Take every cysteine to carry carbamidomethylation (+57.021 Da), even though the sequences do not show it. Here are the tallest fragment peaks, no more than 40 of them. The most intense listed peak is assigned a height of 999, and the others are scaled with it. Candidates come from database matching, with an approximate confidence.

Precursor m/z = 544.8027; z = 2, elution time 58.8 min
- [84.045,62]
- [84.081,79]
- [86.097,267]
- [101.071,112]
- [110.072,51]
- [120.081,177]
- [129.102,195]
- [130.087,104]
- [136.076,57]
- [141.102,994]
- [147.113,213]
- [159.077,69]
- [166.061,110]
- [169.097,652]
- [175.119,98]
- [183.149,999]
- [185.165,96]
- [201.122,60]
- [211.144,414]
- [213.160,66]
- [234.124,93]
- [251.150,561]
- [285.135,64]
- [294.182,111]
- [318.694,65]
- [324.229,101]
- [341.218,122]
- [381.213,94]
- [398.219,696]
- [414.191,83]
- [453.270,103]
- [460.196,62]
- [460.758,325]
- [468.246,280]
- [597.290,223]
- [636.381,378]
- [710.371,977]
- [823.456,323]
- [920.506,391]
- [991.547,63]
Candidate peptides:
- PAPILESSFK | 99%
PTMs: none | Formula: C51H81N11O15 | Precursor error: -0.5 ppm | Explained intensity: 72% | Organism: Mus musculus | Order taken from the database: none
Peak identities:
* 84.045 = immonium E-H2O
* 84.081 = immonium K-NH3
* 86.097 = immonium L/I
* 120.081 = immonium F
* 129.102 = y1-H2O
* 130.087 = y1-NH3
* 141.102 = a2
* 147.113 = y1
* 169.097 = b2
* 183.149 = internal PI-CO
* 211.144 = internal PI
* 294.182 = y2
* 324.229 = internal PIL
* 381.213 = y3
* 453.270 = internal PILE
* 460.758 = y8++
* 468.246 = y4
* 597.290 = y5
* 710.371 = y6
* 823.456 = y7
* 920.506 = y8
* 991.547 = y9

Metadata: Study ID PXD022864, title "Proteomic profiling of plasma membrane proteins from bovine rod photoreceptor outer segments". Species listed for the study: Bos taurus and Mus musculus. Conditions of this sample: material: retina serial section; section number: 6. enzyme=trypsin. Spectra from Q Exactive HF, fragmentation method HCD.